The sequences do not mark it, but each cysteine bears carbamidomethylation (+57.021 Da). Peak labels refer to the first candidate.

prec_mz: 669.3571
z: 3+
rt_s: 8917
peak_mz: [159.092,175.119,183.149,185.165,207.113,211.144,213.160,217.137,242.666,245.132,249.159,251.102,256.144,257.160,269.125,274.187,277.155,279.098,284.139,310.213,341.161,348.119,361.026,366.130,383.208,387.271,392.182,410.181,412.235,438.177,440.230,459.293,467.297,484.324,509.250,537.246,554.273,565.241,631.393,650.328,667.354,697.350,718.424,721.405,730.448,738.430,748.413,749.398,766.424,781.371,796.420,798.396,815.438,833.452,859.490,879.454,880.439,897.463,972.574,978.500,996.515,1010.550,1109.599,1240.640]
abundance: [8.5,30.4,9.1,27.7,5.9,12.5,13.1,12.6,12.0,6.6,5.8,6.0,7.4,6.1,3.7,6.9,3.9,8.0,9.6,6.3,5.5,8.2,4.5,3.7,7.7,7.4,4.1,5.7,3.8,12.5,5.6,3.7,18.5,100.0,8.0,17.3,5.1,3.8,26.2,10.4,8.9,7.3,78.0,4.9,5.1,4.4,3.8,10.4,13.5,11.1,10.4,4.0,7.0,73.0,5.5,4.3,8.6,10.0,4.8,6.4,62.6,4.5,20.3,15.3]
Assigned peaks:
immonium W 159.092
y1 175.119
int PL-CO 183.149
a2 185.165
int PL 211.144
b2 213.160
int ML-CO 217.137
y4^2 242.666
int ML 245.132
int LY-CO 249.159
int YD-CO 251.102
int PW-CO 256.144
y2-NH3 257.160
int NGP 269.125
y2 274.187
int LY 277.155
int YD 279.098
int PW 284.139
int PLV 310.213
int GPW 341.161
int YDS-H2O 348.119
int YDS 366.130
int PWV 383.208
y3 387.271
int LYD 392.182
int GPWV 440.230
y4-NH3 467.297
y4 484.324
y5 631.393
b6-NH3 650.328
b6 667.354
y6 718.424
a7 738.430
b7-H2O 748.413
b7-NH3 749.398
b7 766.424
y7-H2O 815.438
y7 833.452
b8-H2O 879.454
b8-NH3 880.439
b8 897.463
y8-H2O 978.500
y8 996.515
b9 1010.550
y9 1109.599
y10 1240.640
Match: LVNGPWVMLYDSFPLVR (0.99)
Modifications: none; Precursor error: -0.0 ppm; From protein: Cytochrome P450 2F2-like (LOC127353444, A0A8P4G8B7); Observed mass: 2005.049 Da; Residues whose order the peaks leave open: L1-V2, N3-W6

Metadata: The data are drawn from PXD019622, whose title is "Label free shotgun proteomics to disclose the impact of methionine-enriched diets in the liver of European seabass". The origin of the sample is Dicentrarchus labrax. Sample conditions: material: liver; time: 85 days of feeding. Enzyme: trypsin. For these measurements the instrument was Q Exactive.